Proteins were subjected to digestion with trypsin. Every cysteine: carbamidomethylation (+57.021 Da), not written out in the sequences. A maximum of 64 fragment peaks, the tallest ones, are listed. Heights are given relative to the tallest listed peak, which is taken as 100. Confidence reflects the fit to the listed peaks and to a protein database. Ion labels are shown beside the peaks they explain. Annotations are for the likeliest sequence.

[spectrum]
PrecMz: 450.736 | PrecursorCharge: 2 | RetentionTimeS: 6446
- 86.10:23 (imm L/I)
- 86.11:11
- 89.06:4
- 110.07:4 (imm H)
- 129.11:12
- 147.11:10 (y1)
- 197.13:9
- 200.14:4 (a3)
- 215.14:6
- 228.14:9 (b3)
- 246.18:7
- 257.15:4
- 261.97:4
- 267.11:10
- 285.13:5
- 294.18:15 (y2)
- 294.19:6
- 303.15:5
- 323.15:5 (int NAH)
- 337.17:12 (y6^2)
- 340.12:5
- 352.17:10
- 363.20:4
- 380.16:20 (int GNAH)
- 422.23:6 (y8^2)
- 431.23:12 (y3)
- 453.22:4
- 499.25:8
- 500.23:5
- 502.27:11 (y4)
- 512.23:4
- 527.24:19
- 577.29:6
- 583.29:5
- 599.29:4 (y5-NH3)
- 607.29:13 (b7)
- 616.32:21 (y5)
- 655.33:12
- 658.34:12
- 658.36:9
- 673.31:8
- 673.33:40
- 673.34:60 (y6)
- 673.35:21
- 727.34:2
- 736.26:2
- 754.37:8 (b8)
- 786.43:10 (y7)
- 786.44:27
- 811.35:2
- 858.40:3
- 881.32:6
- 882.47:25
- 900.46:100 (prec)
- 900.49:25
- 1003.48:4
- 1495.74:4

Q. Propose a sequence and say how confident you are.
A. GGLGNAHFK
Reliability: near certain
Competing matches: -

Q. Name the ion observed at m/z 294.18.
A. m/z 294.18 is assigned as y2, that is, the last 2 residues (FK), charge 1+.

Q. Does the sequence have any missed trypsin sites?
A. There are none.

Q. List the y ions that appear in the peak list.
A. y1, y2, y3, y4, y5, y6, y7 and y8.